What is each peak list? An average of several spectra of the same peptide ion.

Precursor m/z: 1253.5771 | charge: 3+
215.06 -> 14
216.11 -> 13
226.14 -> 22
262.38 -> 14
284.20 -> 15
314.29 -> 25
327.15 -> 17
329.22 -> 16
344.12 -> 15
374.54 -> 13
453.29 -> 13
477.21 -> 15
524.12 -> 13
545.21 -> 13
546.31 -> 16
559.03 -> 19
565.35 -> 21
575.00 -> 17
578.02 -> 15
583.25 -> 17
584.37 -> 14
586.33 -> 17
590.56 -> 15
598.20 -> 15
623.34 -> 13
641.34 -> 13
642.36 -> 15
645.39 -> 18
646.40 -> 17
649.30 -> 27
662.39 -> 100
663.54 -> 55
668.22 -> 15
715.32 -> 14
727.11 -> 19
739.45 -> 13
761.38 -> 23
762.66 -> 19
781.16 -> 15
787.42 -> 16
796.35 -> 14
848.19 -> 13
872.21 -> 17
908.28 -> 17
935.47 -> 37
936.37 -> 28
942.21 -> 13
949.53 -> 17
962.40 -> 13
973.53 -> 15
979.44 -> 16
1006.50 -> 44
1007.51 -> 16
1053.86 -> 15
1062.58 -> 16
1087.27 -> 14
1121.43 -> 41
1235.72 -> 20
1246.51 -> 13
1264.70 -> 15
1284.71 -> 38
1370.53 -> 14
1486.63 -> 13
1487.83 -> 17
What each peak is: 565.35: y4, 662.39: y5 +P, 761.38: y6 +V, 935.47: y8 +SS, 1006.50: y9 +A, 1121.43: y10 +D, 1284.71: y11 +Y, 1486.63: y13 +TT, 215.06: b2 +TL, 314.29: b3 +V, 477.21: b4 +Y, 979.44: b9-H2O, 663.54: y5 isotope, 936.37: y8 isotope, 1007.51: y9 isotope
Peptide call: TLVYC(cam)SEGSPEGFN(deam)PQLFTSGTTYDASSVPLYNR [90%]
Mods: carbamidomethylation on C5 and deamidation on N14; Monoisotopic mass: 3757.7094 Da; Backbone bonds with an ion: 11 of 33; Source protein: Dipeptide-binding protein (dppA, P23847)

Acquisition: The sample comes from Escherichia coli. How were the ions fragmented? By HCD. MS2 resolution: low (0.5 m/z tolerance).